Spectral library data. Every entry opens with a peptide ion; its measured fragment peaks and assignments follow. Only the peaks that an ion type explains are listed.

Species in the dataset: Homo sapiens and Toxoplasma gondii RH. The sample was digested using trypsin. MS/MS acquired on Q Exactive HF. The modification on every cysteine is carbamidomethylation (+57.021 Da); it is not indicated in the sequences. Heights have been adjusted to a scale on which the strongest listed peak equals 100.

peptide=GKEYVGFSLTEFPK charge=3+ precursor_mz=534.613
1007.5147/12 = y9-H2O,
868.4158/7 = b8,
850.4047/9 = b8-H2O,
821.4407/54 = y7,
734.4089/37 = y6,
716.4073/6 = y6-H2O,
634.3183/15 = b6,
621.3259/100 = y5,
616.3098/8 = b6-H2O,
577.3036/8 = b5,
560.2780/6 = b5-NH3,
520.2778/11 = y4,
502.2647/7 = y4-H2O,
478.2301/6 = b4,
450.2382/2 = a4,
391.2350/23 = y3,
315.1680/3 = b3,
297.1568/3 = b3-H2O,
293.1157/3 = int. EY,
265.1182/3 = int. EY-CO,
244.1662/34 = y2,
231.0975/2 = int. TE,
226.1553/5 = y2-H2O,
203.1035/2 = int. TE-CO,
201.1239/2 = int. SL,
186.1243/3 = b2,
173.1292/5 = int. SL-CO,
147.1134/3 = y1,
136.0763/2 = Imm-Y,
129.1026/5 = y1-H2O,
120.0812/14 = Imm-F
Posterior probability: 99%

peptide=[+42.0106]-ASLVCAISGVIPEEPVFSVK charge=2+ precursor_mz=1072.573
1387.7512/27 = y13,
1300.7126/18 = y12,
1243.6924/7 = y11,
1144.6302/32 = y10,
1031.5416/100 = y9,
1013.5298/4 = y9-H2O,
844.4282/3 = b8,
826.4136/2 = b8-H2O,
805.4467/8 = y7,
757.3969/16 = b7,
699.3354/6 = int. PEEPVF,
676.4041/26 = y6,
644.3093/19 = b6,
573.2709/10 = b5,
480.2817/6 = y4,
453.2005/1 = int. PEEP,
413.2401/22 = b4,
356.1454/5 = int. PEE,
345.1600/1 = int. CAI,
344.1967/2 = int. PVF,
333.2134/1 = y3,
314.1716/12 = b3,
296.1613/5 = b3-H2O,
286.1774/1 = a3
Posterior probability: 99%

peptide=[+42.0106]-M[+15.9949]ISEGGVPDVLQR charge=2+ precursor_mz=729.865
1269.6783/13 = y12,
1156.5927/68 = y11,
1138.5759/9 = y11-H2O,
1069.5599/41 = y10,
940.5220/86 = y9,
883.5026/17 = y8,
826.4858/3 = y7,
727.4116/100 = y6,
710.3818/7 = y6-NH3,
633.2513/3 = b6,
553.3015/3 = int. PDVLQ,
526.2885/2 = y10-H2O++,
515.3323/19 = y4,
501.1999/2 = b4-H2O,
416.2631/2 = y3,
390.1643/3 = b3,
372.1583/3 = b3-H2O,
312.1555/5 = int. VPD,
303.1378/4 = b2,
213.0875/4 = int. PD,
201.1237/5 = int. IS,
190.0536/11 = b1,
185.0924/2 = int. PD-CO,
175.1195/2 = y1
Posterior probability: 90%